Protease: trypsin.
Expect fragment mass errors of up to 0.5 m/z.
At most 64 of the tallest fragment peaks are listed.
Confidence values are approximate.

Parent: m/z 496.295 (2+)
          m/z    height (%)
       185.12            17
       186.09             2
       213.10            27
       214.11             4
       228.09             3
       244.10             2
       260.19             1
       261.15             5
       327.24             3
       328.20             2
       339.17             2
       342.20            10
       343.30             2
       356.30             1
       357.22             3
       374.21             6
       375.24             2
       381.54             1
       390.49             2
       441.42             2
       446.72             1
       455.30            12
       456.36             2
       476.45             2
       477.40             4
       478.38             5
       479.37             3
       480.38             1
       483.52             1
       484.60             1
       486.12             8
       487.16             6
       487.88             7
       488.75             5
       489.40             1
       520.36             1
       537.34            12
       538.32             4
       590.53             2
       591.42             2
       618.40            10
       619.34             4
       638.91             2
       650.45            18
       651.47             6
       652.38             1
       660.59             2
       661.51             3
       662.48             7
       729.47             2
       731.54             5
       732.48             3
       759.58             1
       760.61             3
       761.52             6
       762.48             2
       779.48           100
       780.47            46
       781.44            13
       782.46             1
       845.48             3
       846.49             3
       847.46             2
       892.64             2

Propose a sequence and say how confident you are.
VIELYINK [very strong]

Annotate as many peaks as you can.
a2 185.12
b2 213.10
y2 261.15
b3 342.20
y3-NH3 357.22
y3 374.21
y3 isotope 375.24
b4 455.30
b4 isotope 456.36
y4 537.34
y4 isotope 538.32
b5 618.40
b5 isotope 619.34
y5 650.45
y5 isotope 651.47
b6 731.54
b6 isotope 732.48
y6-H2O 761.52
y6 779.48
y6 isotope 780.47
b7 845.48

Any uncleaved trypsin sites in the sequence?
No.

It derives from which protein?
Chromosome assembly-related protein (NCTC9828_00411, A0AB74H2C4, Streptococcus agalactiae), residues 82 to 89 (shared; other genes: 4).

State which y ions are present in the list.
y2, y3, y4, y5 and y6.